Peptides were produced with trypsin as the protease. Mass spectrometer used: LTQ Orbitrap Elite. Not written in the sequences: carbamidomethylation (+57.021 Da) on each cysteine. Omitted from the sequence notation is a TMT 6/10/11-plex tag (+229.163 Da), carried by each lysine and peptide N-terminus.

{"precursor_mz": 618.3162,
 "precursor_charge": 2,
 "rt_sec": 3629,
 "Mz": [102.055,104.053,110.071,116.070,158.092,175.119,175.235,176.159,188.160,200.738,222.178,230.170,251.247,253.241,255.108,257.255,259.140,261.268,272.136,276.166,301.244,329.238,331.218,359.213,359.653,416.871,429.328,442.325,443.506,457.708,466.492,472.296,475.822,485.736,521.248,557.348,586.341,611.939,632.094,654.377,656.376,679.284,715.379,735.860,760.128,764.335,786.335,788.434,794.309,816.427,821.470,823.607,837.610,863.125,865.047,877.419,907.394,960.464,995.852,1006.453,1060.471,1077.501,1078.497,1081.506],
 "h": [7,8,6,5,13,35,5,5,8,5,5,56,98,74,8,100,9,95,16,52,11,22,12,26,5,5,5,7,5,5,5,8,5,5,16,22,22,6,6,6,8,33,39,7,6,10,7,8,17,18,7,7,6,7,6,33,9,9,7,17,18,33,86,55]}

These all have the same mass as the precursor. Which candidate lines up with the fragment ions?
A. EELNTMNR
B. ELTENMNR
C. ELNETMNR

C = ELNETMNR. The counts of b and y ions that match are 6 for A, 6 for B and 9 for C.

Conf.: 0.98
Identified fragments:
* 102.055 = immonium E
* 104.053 = immonium M
* 158.092 = y1-17
* 175.119 = y1
* 230.170 = tag ion
* 272.136 = y2-17
* 331.218 = a1
* 359.213 = b1
* 472.296 = b2
* 521.248 = y4
* 586.341 = b3
* 715.379 = b4
* 764.335 = y6
* 788.434 = a5
* 816.427 = b5
* 877.419 = y7